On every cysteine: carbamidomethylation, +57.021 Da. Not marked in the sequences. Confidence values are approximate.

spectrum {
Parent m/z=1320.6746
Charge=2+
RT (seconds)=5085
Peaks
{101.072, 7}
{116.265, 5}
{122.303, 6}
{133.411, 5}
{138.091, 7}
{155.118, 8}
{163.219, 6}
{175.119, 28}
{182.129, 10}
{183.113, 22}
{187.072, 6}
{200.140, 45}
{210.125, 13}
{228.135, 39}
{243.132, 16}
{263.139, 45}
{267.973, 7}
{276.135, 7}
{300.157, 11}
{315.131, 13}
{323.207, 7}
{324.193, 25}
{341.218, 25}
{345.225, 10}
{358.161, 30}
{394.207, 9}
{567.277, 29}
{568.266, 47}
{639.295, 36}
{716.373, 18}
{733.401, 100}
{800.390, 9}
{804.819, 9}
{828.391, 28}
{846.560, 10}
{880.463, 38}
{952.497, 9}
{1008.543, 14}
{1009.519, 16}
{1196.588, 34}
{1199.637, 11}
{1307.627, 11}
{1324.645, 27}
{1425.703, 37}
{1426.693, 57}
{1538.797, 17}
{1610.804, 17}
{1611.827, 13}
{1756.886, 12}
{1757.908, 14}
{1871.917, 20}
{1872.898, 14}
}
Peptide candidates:
  QVLEDALDFALTQSTGAFPYGAGIR [very strong]
Theoretical neutral mass: 2639.3231 Da
Precursor error: +4.4 ppm
Share of listed intensity explained: 72%
Bond coverage: 13 of 24
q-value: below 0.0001
Fragment annotation: 175.119 = y1; 345.225 = y3; 733.401 = y7; 880.463 = y8; 1008.543 = y10; 1196.588 = y12; 1324.645 = y13; 1425.703 = y14; 1538.797 = y15; 1756.886 = y17; 1871.917 = y18; 228.135 = b2; 341.218 = b3; 716.373 = y7-NH3; 1307.627 = y13-NH3; 210.125 = b2-H2O; 323.207 = b3-H2O; 324.193 = b3-NH3; 567.277 = b5-H2O; 568.266 = b5-NH3; 639.295 = b6-NH3; 1426.693 = b13-H2O; 101.072 = a1; 200.140 = a2; 187.072 = internal-DA; 243.132 = internal-LE; 276.135 = internal-GAF; 300.157 = internal-DAL; 358.161 = internal-LED

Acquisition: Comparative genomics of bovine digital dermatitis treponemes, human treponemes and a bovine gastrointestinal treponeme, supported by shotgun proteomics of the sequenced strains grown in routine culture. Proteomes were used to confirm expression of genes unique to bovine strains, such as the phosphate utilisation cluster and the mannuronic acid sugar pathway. The sample: material: cell pellet. Peptides were produced with trypsin as the protease. Acquisition was done on Q Exactive.